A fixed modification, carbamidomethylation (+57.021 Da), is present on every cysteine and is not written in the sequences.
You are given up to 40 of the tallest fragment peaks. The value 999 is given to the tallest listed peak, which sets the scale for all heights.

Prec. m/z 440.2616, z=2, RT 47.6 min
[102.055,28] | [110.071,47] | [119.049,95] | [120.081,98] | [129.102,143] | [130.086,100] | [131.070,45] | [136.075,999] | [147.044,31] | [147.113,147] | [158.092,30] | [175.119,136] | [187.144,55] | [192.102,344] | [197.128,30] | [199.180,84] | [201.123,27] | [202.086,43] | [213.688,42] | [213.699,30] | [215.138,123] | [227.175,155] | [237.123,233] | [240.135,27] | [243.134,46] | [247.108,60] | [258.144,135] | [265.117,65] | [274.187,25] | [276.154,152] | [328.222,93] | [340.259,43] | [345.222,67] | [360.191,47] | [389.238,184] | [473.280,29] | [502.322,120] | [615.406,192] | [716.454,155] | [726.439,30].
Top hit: YTLLLEK
P(correct): 0.99
Mods: none | Molecular formula: C42H70N8O12 | Mass error: -3.0 ppm | Share of listed intensity explained: 75% | Cleavages seen: 6 of 6 | From protein: Nucleolar protein 11 (Nol11, Q8BJW5) | Species: Mus musculus | Measured neutral mass: 878.509 Da
Peak assignments:
147.113	y1
276.154	y2
389.238	y3
502.322	y4
615.406	y5
716.454	y6
265.117	b2
129.102	y1-H2O
130.086	y1-NH3
258.144	y2-H2O
247.108	b2-H2O
360.191	b3-H2O
237.123	a2
187.144	internal-TL-CO
197.128	internal-TL-H2O
199.180	internal-LL-CO
215.138	internal-TL
227.175	internal-LL
243.134	internal-LE
328.222	internal-TLL
340.259	internal-LLL
102.055	Imm-E
136.075	Imm-Y

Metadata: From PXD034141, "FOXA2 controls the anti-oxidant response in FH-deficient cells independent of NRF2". The sample under study is from Mus musculus. Sample conditions: strain: Fh1-/- clone 1 cell line; material: cells; genotype: Fh1 knockout; time: 48 hours culture; extract: RIME immunoprecipitation, on-bead tryptic digest. For digestion, trypsin was used. Spectra were acquired by HCD fragmentation; the instrument was Q Exactive HF.